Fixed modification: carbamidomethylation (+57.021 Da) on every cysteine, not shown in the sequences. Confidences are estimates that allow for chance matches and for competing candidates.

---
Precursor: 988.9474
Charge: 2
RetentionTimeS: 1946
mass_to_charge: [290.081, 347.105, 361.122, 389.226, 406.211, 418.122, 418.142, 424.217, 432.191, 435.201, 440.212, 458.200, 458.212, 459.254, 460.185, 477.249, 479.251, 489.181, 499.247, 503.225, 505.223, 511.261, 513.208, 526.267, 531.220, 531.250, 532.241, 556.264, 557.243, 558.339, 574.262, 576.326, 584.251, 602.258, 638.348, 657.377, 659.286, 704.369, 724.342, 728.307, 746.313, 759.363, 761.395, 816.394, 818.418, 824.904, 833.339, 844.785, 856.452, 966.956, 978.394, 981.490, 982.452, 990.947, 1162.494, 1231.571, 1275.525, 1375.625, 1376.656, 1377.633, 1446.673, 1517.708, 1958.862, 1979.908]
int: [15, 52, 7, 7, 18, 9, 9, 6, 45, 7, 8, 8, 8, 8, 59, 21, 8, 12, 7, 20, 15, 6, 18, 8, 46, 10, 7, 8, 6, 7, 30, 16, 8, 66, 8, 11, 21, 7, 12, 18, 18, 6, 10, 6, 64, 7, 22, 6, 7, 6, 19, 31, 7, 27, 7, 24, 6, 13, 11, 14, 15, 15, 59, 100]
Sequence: CEGIAAGSSYYGGQVAGMAK, confident
Modified residues: only the fixed ones
Elemental formula: C83H129N23O29S2
Monoisotopic mass: 1975.8768 Da
Explained intensity: 60%
Cleavages seen: 15 of 19
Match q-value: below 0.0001
Measured neutral mass: 1975.880 Da
Order not shown by the fragments: C1-E2, G17-K20
Fragment assignments: b2 at 290.081, b3 at 347.105, y4 at 406.211, a4 at 432.191, b4 at 460.185, y5 at 477.249, a5 at 503.225, b5-H2O at 513.208, b5 at 531.220, a6 at 574.262, y6 at 576.326, b6-H2O at 584.251, b6 at 602.258, b7 at 659.286, y7 at 704.369, b8-H2O at 728.307, b8 at 746.313, y16++ at 759.363, y8 at 761.395, y9 at 818.418, b9 at 833.339, b10-H2O at 978.394, y10 at 981.490, y12 at 1231.571, y14 at 1375.625, y15 at 1446.673, y16 at 1517.708

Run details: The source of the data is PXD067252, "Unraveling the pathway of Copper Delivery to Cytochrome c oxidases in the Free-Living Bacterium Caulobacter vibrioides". The specimen is from Caulobacter vibrioides NA1000. Sample conditions: strain: NA1000; material: whole cells. Enzymatic digestion was performed using trypsin. Recorded on timsTOF Pro.